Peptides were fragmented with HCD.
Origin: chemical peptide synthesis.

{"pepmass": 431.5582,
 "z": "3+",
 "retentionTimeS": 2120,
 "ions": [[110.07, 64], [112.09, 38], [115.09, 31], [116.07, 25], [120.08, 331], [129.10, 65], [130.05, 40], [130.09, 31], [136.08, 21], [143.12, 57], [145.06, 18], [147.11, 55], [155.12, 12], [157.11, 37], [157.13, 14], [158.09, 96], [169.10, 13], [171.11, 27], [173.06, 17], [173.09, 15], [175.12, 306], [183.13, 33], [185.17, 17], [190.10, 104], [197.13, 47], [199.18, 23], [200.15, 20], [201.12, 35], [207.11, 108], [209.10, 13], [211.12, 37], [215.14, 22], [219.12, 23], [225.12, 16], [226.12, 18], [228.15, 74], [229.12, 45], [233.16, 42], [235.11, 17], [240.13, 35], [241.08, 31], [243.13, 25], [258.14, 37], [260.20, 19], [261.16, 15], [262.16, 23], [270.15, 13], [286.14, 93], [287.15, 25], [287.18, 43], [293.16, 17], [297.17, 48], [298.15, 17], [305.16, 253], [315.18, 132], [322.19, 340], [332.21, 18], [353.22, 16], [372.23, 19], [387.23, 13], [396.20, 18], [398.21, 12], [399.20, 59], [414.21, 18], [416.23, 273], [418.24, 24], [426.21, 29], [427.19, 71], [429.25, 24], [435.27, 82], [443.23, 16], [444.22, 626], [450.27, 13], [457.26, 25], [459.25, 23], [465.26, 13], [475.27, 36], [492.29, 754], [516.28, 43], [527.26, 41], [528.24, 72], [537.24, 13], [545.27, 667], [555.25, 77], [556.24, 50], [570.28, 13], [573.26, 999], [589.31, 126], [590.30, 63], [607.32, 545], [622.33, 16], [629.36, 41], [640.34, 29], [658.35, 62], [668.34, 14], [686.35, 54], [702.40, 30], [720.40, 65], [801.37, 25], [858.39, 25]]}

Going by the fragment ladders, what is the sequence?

In neutral form, the 3+ precursor at m/z 431.5582 has a mass of 1291.653 Da.

With water plus a proton (19.018) as the starting point, the y ladder from the C-terminus reads:
y1 175.12: +156.10 = R
y2 322.19: +147.07 = F
y3 435.27: +113.08 = L/I
y4 492.29: +57.02 = G
y5 607.32: +115.03 = D
y6 720.40: +113.08 = L/I
Gap from the last y ion to MH+: 572.26 = unidentified residues

Here is the b series, read from the N-terminus and starting from a proton (1.007):
b2 228.15: +227.14 = perhaps A + R, or L/I + N, or Q + V (order unknown)
b3 315.18: +87.03 = S
b4 444.22: +129.04 = E
b5 573.26: +129.04 = E
b6 686.35: +113.09 = L/I
b7 801.37: +115.02 = D
b8 858.39: +57.02 = G
Difference between MH+ less water and the last b ion: 416.26 = unidentified residues

Reading, N- to C-terminus: (227.14 Da)SEELDGLFR (unresolved stretches are given as masses). Any L could be I.

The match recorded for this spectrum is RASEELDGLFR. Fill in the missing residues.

RA weighs 227.138, for the gap of 227.14.
Its calculated mass is 1291.652 Da, and the precursor gives 1291.653.

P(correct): 99%
Labelled peaks: 573.26 [b5] | 492.29 [y4] | 545.27 [a5] | 444.22 [b4] | 607.32 [y5] | 322.19 [y2] | 120.08 [F immonium] | 175.12 [y1] | 416.23 [y7-H2O++] | 305.16 [y2-NH3] | 315.18 [b3] | 589.31 [y5-H2O] | 158.09 [b3++] | 286.14 [int(LDG)] | 435.27 [y3] | 555.25 [b5-H2O] | 228.15 [b2] | 427.19 [b4-NH3] | 720.40 [y6] | 658.35 [a6] | 143.12 [int(GL-CO)] | 686.35 [b6] | 556.24 [b5-NH3] | 297.17 [b3-H2O] | 229.12 [int(LD)] | 287.18 [a3] | 233.16 [int(LF-CO)] | 112.09 [R-NH3 immonium] | 211.12 [b2-NH3] | 157.11 [y1-H2O] | 475.27 [y4-NH3] | 201.12 [int(LD-CO)] | 702.40 [y6-H2O] | 426.21 [b4-H2O] | 171.11 [int(GL)] | 243.13 [int(EL)] | 858.39 [b8] | 801.37 [b7] | 418.24 [y3-NH3] | 215.14 [int(EL-CO)] | 200.15 [a2] | 145.06 [int(DG-CO)] | 298.15 [b3-NH3] | 173.06 [int(DG)] | 225.12 [int(EL-H2O)] | 261.16 [int(LF)] | 668.34 [b6-H2O]